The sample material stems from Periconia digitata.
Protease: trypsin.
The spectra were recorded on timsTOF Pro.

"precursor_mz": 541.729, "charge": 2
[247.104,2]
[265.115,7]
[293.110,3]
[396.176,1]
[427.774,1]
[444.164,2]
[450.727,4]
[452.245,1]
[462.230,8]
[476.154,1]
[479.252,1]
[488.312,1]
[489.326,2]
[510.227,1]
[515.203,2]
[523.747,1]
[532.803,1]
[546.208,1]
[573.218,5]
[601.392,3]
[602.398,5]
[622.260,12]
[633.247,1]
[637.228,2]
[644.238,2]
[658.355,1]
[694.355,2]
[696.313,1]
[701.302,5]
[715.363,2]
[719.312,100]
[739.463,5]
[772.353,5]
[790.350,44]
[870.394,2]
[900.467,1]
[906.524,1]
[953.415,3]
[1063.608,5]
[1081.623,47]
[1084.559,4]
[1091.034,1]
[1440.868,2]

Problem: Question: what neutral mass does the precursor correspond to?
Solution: Applying (m/z − 1.00728) × 2 yields 1081.443 Da.

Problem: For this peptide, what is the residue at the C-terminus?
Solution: Lysine (K).

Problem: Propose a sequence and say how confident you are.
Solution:
1. EYAPC(+57.02)WEK, probability 0.99

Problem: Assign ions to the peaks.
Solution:
mz,ion
462.230,y3 +WEK
622.260,y4 +C(+57.02)
719.312,y5 +P
790.350,y6 +A
953.415,y7 +Y
293.110,b2 +EY
701.302,y5-H2O
265.115,a2
444.164,PC(+57.02)W internal
476.154,C(+57.02)WE internal
515.203,APC(+57.02)W internal

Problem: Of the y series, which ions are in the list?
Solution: y3, y4, y5, y6 and y7.

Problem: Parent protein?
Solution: NADP-dependent oxidoreductase domain-containing protein (PDIGIT_LOCUS5217, A0A9W4U9L2), residues 208 to 215.

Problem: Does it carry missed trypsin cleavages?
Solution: None.

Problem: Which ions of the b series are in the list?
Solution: b2.